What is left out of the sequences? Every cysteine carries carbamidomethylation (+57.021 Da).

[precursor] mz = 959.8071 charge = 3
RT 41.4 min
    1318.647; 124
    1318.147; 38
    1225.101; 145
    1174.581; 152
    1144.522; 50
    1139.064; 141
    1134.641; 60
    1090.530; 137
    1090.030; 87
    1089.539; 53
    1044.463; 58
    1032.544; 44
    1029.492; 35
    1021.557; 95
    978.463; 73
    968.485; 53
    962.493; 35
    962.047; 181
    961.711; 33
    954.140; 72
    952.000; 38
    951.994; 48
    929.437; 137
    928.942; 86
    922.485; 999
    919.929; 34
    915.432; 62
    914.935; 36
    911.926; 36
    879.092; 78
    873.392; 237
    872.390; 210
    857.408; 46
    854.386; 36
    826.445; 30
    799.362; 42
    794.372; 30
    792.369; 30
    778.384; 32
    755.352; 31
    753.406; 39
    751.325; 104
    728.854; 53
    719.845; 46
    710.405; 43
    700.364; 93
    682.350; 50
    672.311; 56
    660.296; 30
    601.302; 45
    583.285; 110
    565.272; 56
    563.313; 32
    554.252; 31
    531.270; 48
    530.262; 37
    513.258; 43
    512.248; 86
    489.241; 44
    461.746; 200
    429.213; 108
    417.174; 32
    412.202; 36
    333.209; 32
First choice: ELWTAVNERDELGDDLVPDYITSVK (very high)
Elemental formula: C127H197N31O45
Theoretical neutral mass: 2876.4080 Da
Error: -3.0 ppm
Intensity explained: 62%
Bonds covered: 12 of 24
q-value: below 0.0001
Assignments: y3 (333.21), b3 (429.21), y8++ (461.75), b4-H2O (512.25), b4 (530.26), b5-H2O (583.29), b5 (601.30), b11++ (672.31), b6-H2O (682.35), b6 (700.36), y6 (710.41), b12-H2O++ (719.85), b12++ (728.85), b15++ (872.39), y23+++ (879.09), b16-H2O++ (919.93), y8 (922.49), b16++ (928.94), b16++ 13C (929.44), p-NH3+++ (954.14), b17++ (978.46), y9 (1021.56), y19++ (1089.54), y10 (1134.64), y20++ (1139.06), y21++ (1174.58), y22++ (1225.10), y23++ (1318.15)

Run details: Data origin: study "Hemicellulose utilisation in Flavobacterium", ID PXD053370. Sample source (organism): Flavobacterium sp. F52. Sample details: strain: DSM2064 (UW101); material: whole cells; medium: minimal A medium with xyloglucan. Peptides were generated by digestion with trypsin. Data acquired on Orbitrap Fusion.